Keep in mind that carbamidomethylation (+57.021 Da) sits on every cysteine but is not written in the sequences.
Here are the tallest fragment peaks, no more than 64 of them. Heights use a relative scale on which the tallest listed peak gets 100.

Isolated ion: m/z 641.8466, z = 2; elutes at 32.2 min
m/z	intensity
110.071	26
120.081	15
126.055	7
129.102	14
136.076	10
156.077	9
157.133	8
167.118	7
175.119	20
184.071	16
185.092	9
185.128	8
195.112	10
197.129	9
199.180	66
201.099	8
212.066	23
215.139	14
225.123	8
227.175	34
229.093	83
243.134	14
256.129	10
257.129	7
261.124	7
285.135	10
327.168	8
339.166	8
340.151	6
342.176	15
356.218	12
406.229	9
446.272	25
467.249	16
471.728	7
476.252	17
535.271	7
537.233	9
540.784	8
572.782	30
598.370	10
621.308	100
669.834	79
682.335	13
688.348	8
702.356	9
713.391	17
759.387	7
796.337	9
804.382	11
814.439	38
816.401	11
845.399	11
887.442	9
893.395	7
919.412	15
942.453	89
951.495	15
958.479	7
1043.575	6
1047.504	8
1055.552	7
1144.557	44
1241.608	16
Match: ALFHTDLVNPR
Confidence: very strong
Elemental formula: C58H91N17O16
Matched intensity: 18%
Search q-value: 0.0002
Protein's organism: Bos taurus
Order not shown by the fragments: A1-L2, L7-P10
Annotation:
110.071	immonium H
120.081	immonium F
157.133	a2
167.118	b2-H2O
175.119	y1
185.128	b2
467.249	y8-H2O^2+
476.252	y8^2+
540.784	y9-H2O^2+
598.370	y5
713.391	y6
814.439	y7
951.495	y8
Another precursor seems to contribute: NNIPYFETSAK (2+, m/z 642.31): b2 229.093, b3 342.176, y4 406.229, y5 535.271, y6 682.335, y7 845.399, y8 942.453

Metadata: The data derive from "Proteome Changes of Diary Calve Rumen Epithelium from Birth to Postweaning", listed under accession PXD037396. Sample: Bos taurus. Recorded for this sample: strain: Holstein; material: rumen epithelium. Digestion was done with trypsin. Fragmentation: HCD; instrument: Q Exactive HF.